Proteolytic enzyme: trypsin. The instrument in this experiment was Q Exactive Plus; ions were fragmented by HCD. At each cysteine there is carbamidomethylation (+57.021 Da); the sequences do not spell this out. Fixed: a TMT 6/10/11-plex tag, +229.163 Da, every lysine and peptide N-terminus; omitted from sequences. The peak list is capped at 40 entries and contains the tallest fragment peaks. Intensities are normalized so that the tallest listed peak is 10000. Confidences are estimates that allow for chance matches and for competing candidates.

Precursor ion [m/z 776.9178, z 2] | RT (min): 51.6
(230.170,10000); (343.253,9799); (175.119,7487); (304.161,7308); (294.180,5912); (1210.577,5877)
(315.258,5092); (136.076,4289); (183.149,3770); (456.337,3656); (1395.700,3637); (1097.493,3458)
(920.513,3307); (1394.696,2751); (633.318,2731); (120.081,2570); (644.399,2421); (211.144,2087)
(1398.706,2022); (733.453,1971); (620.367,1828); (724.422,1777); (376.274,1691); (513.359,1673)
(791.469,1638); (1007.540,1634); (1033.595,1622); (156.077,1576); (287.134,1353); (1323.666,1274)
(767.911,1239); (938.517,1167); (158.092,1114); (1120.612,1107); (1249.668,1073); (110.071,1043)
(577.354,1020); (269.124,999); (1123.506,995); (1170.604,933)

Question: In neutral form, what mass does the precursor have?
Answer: The m/z less the proton mass (1.00728), all multiplied by 2, is 1551.821 Da.

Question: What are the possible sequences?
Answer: IIGMFELSEER (99%)

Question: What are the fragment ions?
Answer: 230.170: cleaved tag, 343.253: b1, 175.119: y1, 304.161: y2, 1210.577: y10, 315.258: a1, 456.337: b2, 1097.493: y9, 920.513: b6, 633.318: y5, 120.081: F immonium, 644.399: b4, 513.359: b3, 791.469: b5, 1033.595: b7, 287.134: y2-NH3, 767.911: precursor-H2O 2+, 158.092: y1-NH3, 1249.668: b9

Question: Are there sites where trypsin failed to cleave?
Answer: Missed sites: 0.

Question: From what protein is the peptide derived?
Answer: PilT/PilU family type 4a pilus ATPase (DQK91_14980, A0A6P1ZDQ2), residues 251 to 261.

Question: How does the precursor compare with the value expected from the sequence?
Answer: The m/z should be 776.9158 in theory, so the error is +2.6 ppm.

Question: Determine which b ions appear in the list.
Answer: b1, b2, b3, b4, b5, b6, b7 and b9.